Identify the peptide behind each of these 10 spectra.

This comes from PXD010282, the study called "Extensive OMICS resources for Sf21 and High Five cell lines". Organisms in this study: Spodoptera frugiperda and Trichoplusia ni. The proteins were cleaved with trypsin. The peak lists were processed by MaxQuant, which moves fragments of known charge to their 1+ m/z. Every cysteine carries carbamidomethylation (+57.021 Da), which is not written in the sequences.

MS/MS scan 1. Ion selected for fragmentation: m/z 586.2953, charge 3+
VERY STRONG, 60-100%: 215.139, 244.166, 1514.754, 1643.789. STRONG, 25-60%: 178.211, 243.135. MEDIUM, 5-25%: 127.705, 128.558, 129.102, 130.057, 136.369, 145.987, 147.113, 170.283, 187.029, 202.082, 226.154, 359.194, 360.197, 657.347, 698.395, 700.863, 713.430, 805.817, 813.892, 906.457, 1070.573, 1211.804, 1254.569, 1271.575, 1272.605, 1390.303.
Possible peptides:
- LENSNEEEVNNKIPK - 0.99
PTMs: none | Explained intensity: 72% | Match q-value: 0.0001
Matched peaks: y1-H2O (129.102), y1 (147.113), int NS (202.082), a2 (215.139), y2-H2O (226.154), b2 (243.135), y2 (244.166), y11^2 (657.347), y12^2 (700.863), y6 (713.430), y14-NH3^2 (813.892), y9 (1070.573), y13 (1514.754), y14 (1643.789)

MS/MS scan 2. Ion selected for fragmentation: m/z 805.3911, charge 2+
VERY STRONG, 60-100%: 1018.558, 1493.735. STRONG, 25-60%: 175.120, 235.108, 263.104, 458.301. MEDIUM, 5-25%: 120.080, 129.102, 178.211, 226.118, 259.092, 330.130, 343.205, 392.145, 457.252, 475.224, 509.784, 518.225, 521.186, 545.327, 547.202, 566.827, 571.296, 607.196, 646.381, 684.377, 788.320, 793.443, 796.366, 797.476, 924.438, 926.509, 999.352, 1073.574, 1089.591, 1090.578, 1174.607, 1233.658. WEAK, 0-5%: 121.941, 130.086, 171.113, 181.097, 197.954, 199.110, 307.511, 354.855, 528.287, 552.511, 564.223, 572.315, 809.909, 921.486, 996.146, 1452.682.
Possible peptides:
- DFEEAPQFTSPLTK - 0.99
PTMs: none | Explained intensity: 48% | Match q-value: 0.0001
Matched peaks: Imm-F (120.080), y1-H2O (129.102), y1-NH3 (130.086), int PQ (226.118), a2 (235.108), int EE (259.092), b2 (263.104), int EEA (330.130), b3 (392.145), y4 (458.301), y9^2 (509.784), b4 (521.186), y5 (545.327), y6 (646.381), y7 (793.443), y9 (1018.558), y10 (1089.591)

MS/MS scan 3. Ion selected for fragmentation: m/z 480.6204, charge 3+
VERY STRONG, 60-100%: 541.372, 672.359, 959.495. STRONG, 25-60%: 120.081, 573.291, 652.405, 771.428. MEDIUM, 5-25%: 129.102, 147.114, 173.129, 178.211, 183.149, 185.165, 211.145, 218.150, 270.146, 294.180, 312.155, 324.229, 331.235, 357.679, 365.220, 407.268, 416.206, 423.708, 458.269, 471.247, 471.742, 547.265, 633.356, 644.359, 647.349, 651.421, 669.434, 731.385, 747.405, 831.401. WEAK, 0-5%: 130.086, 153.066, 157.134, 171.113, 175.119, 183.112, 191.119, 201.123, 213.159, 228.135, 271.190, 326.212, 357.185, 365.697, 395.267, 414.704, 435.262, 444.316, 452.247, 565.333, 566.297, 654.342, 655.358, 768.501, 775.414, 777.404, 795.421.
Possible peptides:
- KSLEDVVQPIIAK - 0.99
PTMs: none | Explained intensity: 57% | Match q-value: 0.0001
Matched peaks: y1-H2O (129.102), y1-NH3 (130.086), y1 (147.114), int PI-CO (183.149), y2-NH3 (201.123), int PI (211.145), y2 (218.150), int VQ (228.135), y5^2 (271.190), int PII (324.229), y3 (331.235), int PIIA (395.267), y4 (444.316), b4 (458.269), y5 (541.372), b5 (573.291), y6-NH3 (652.405), b6-H2O (654.342), y6 (669.434), b6 (672.359), y7 (768.501), b7 (771.428)

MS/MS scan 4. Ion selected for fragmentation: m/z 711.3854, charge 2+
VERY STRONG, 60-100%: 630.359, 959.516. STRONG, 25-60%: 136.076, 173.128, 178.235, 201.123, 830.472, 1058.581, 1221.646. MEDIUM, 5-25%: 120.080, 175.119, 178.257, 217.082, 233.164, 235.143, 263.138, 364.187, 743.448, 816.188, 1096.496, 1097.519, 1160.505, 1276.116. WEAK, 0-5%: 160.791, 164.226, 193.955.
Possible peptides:
- TVYVESIPVTASR - 0.99
PTMs: none | Explained intensity: 81% | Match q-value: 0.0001
Matched peaks: Imm-Y (136.076), a2 (173.128), y1 (175.119), b2 (201.123), int ES (217.082), int VY-CO (235.143), int VY (263.138), b3 (364.187), y6 (630.359), y7 (743.448), y8 (830.472), y9 (959.516), y10 (1058.581), y11 (1221.646)

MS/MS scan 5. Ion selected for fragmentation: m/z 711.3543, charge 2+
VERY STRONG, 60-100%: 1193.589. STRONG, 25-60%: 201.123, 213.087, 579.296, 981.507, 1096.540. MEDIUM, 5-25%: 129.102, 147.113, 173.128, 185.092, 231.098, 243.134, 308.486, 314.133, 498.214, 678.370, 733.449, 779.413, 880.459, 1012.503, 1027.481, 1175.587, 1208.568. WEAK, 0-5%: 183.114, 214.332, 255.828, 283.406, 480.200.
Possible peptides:
- DLPDTTTVTTTEK - 0.99
PTMs: none | Explained intensity: 85% | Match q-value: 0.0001
Matched peaks: y1-H2O (129.102), y1 (147.113), int PD-CO (185.092), a2 (201.123), int PD (213.087), int TE (231.098), int PDT (314.133), y5 (579.296), y6 (678.370), y7 (779.413), y8 (880.459), y9 (981.507), b10-H2O (1027.481), y10 (1096.540), y11-H2O (1175.587), y11 (1193.589)

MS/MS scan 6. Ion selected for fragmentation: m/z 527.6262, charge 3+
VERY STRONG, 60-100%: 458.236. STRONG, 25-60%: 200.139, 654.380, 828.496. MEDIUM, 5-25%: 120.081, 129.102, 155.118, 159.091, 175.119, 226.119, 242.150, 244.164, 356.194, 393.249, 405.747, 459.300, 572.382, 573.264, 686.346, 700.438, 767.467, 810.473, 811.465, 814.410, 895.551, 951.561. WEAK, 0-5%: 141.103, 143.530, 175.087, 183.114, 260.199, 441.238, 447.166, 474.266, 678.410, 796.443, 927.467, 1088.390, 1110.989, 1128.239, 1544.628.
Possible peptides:
- DKPLSILQLDPADR - 0.90
PTMs: none | Explained intensity: 43% | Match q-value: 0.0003
Matched peaks: y1 (175.119), b2-H2O (226.119), int LQ (242.150), y4 (458.236), y5 (573.264), b6 (654.380), y6 (686.346), b7 (767.467), y7 (814.410)

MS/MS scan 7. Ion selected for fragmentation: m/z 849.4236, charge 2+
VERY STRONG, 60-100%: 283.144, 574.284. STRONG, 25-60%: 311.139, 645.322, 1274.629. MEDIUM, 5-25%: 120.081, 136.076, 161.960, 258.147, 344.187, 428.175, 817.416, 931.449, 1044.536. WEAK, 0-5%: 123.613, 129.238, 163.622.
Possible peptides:
- YFITELNTAAPSNEK - 0.99
PTMs: none | Explained intensity: 92% | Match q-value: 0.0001
Matched peaks: Imm-F (120.081), Imm-Y (136.076), y2-H2O (258.147), a2 (283.144), b2 (311.139), y5 (574.284), y6 (645.322), y8 (817.416), y9 (931.449), y10 (1044.536), y12 (1274.629)

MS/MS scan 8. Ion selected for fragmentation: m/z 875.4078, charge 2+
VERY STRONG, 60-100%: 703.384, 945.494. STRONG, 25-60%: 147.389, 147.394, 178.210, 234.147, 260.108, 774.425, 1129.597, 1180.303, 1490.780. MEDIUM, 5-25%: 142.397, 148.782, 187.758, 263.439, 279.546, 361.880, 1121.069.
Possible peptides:
- VCGSGCALGNAPLMQSK - 0.90
PTMs: only the fixed ones | Explained intensity: 50% | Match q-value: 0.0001
Matched peaks: y2 (234.147), b2 (260.108), y6 (703.384), y7 (774.425), y9 (945.494), y11 (1129.597)

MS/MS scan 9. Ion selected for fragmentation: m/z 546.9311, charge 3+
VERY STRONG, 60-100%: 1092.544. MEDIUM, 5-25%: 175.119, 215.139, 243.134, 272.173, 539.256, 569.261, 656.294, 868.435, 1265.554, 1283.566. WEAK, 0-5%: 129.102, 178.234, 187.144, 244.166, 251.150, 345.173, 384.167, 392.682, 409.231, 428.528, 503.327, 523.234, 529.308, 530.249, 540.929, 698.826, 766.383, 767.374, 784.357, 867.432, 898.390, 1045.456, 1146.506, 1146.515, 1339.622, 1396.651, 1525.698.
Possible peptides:
- LEIHTFNQSCHPR - 0.99
PTMs: only the fixed ones | Explained intensity: 36% | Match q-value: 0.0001
Matched peaks: y1 (175.119), a2 (215.139), b2 (243.134), y2 (272.173), y6-NH3^2 (384.167), y6^2 (392.682), y3 (409.231), y10^3 (428.528), y8^2 (523.234), precursor-H2O^3 (540.929), y4 (569.261), y5 (656.294), y11^2 (698.826), y6 (784.357), y7 (898.390), y8 (1045.456), y9 (1146.515), y10-H2O (1265.554), y10 (1283.566), y11 (1396.651), y12 (1525.698)

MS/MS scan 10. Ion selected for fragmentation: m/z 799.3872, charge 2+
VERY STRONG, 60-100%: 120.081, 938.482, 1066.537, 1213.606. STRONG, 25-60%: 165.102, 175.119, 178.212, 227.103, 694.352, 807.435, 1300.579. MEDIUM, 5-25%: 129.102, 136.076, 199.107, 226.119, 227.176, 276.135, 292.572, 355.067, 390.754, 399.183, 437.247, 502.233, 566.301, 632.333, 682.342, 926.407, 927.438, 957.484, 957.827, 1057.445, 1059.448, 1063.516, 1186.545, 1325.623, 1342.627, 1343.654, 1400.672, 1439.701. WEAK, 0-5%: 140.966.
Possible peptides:
- ASPEFQMIQEYVR - 0.99
PTMs: none | Explained intensity: 68% | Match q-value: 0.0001
Matched peaks: Imm-F (120.081), Imm-Y (136.076), y1 (175.119), int PE-CO (199.107), int PE (227.103), int FQ (276.135), y3 (437.247), int PEFQ (502.233), y4 (566.301), y5 (694.352), y6 (807.435), y7 (938.482), y8 (1066.537), y9 (1213.606), y10-NH3 (1325.623), y11 (1439.701)